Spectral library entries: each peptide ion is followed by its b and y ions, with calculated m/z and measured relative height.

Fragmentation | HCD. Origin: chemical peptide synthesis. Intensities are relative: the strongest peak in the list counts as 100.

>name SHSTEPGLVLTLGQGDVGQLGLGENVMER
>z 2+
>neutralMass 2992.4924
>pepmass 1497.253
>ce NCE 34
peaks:
175.119[28] "y1"
225.098[100] "b2"
312.130[26] "b3"
413.178[17] "b4"
542.221[71] "b5"
648.313[14] "y5"
809.379[27] "b8"
834.377[19] "y7"
908.447[22] "b9"
947.461[12] "y8"
1004.483[27] "y9"
1021.531[11] "b10"
1117.567[16] "y10"
1302.647[20] "y12"
1401.715[23] "y13"
1573.764[9] "y15"
1758.844[17] "y17"

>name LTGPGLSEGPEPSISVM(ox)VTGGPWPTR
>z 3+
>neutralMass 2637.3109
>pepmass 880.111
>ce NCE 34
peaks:
175.119[15] "y1"
215.139[4] "b2"
276.167[2] "y2"
328.679[5] "y5(2+)"
357.190[3] "y6(2+)"
373.219[35] "y3"
426.235[7] "b5"
436.225[3] "y8(2+)"
539.319[29] "b6"
559.299[2] "y4"
626.351[4] "b7"
656.352[27] "y5"
713.373[43] "y6"
752.385[4] "y14(2+)"
755.393[9] "b8"
770.394[89] "y7"
812.415[7] "b9"
871.442[100] "y8"
970.510[65] "y9"
1038.510[53] "b11"
1222.595[14] "b13"
1335.679[6] "b14"
1422.711[4] "b15"
1503.762[3] "y14"
1521.780[6] "b16"

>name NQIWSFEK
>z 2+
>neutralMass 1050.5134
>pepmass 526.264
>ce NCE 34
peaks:
147.113[47] "y1"
243.109[69] "b2"
276.155[22] "y2"
356.193[16] "b3"
405.213[7] "y6(2+)"
423.224[36] "y3"
510.256[69] "y4"
629.304[4] "b5"
696.335[100] "y5"
809.419[60] "y6"

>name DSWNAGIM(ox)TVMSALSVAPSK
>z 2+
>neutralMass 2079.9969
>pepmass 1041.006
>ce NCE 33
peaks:
147.113[14] "y1"
203.066[6] "b2"
234.145[17] "y2"
331.198[100] "y3"
389.146[8] "b3"
402.235[80] "y4"
501.303[9] "y5"
503.188[11] "b4"
574.226[25] "b5"
588.335[31] "y6"
631.247[11] "b6"
701.419[12] "y7"
744.331[6] "b7"
772.456[12] "y8"
859.488[24] "y9"
990.529[41] "y10"
1089.597[23] "y11"
1190.645[25] "y12"
1337.680[27] "y13"
1450.764[6] "y14"
1507.786[22] "y15"
1578.823[7] "y16"

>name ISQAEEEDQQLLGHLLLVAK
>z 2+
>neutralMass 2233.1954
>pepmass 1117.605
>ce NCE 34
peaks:
147.113[36] "y1"
201.123[22] "b2"
218.150[93] "y2"
317.218[59] "y3"
329.182[34] "b3"
400.219[34] "b4"
430.302[64] "y4"
529.262[22] "b5"
543.386[34] "y5"
656.471[39] "y6"
658.304[12] "b6"
793.529[42] "y7"
850.551[100] "y8"
902.374[25] "b8"
963.635[64] "y9"
1009.034[8] "b18(2+)"
1030.432[11] "b9"
1076.719[46] "y10"
1158.491[15] "b10"
1204.778[27] "y11"
1271.575[11] "b11"
1332.836[28] "y12"
1447.863[40] "y13"
1576.906[28] "y14"
1578.740[14] "b14"
1691.823[13] "b15"
1705.948[25] "y15"
1804.908[19] "b16"
1834.991[16] "y16"
1906.028[10] "y17"

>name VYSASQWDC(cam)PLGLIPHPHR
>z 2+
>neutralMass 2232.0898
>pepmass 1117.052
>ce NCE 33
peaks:
175.119[29] "y1"
263.139[8] "b2"
350.171[9] "b3"
409.231[47] "y3"
546.290[6] "y4"
643.342[100] "y5"
756.426[12] "y6"
869.510[5] "y7"
926.532[15] "y8"
1136.669[41] "y10"
1296.699[24] "y11"
1411.726[13] "y12"
1597.806[8] "y13"

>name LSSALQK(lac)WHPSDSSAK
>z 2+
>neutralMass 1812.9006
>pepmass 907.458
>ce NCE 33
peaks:
147.113[22] "y1"
201.123[8] "b2"
218.150[9] "y2"
305.182[9] "y3"
359.193[14] "b4"
392.214[16] "y4"
472.277[6] "b5"
507.241[4] "y5"
594.273[11] "y6"
600.335[8] "b6"
691.326[100] "y7"
728.365[5] "y12(2+)"
800.451[5] "b7"
828.385[24] "y8"
850.916[5] "y15(2+)"
1014.464[28] "y9"
1123.589[9] "b9"
1214.580[13] "y10"
1342.639[14] "y11"

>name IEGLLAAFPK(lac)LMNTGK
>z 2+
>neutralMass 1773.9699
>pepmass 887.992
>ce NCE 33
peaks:
147.113[14] "y1"
204.134[9] "y2"
243.134[37] "b2"
300.155[87] "b3"
305.182[6] "y3"
413.239[23] "b4"
419.225[17] "y4"
480.763[6] "y8(2+)"
550.265[25] "y5"
663.349[21] "y6"
863.466[14] "y7"
960.518[100] "y8"
1107.587[37] "y9"
1178.624[40] "y10"
1249.661[41] "y11"
1362.745[21] "y12"

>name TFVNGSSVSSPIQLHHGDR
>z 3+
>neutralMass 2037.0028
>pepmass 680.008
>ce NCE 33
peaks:
175.119[25] "y1"
249.123[100] "b2"
290.146[1] "y2"
311.146[2] "y5(2+)"
347.167[22] "y3"
348.192[10] "b3"
431.718[3] "y7(2+)"
484.226[34] "y4"
519.256[2] "b5"
536.786[32] "y9(2+)"
580.302[17] "y10(2+)"
621.285[36] "y5"
623.818[25] "y11(2+)"
673.352[12] "y12(2+)"
716.868[22] "y13(2+)"
734.369[22] "y6"
760.384[7] "y14(2+)"
788.895[21] "y15(2+)"
845.916[30] "y16(2+)"
846.429[27] "b16(2+)"
862.428[21] "y7"
895.451[21] "y17(2+)"
975.512[5] "y8"
1072.565[58] "y9"
1159.597[24] "y10"
1246.629[52] "y11"
1345.697[5] "y12"
1432.729[6] "y13"

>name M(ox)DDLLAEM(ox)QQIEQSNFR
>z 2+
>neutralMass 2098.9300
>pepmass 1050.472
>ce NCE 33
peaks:
175.119[58] "y1"
263.070[30] "b2"
378.097[100] "b3"
491.181[41] "b4"
523.262[31] "y4"
651.321[42] "y5"
780.363[58] "y6"
893.448[24] "y7"
1021.506[20] "y8"
1149.565[28] "y9"
1296.600[22] "y10"
1425.643[36] "y11"
1496.680[40] "y12"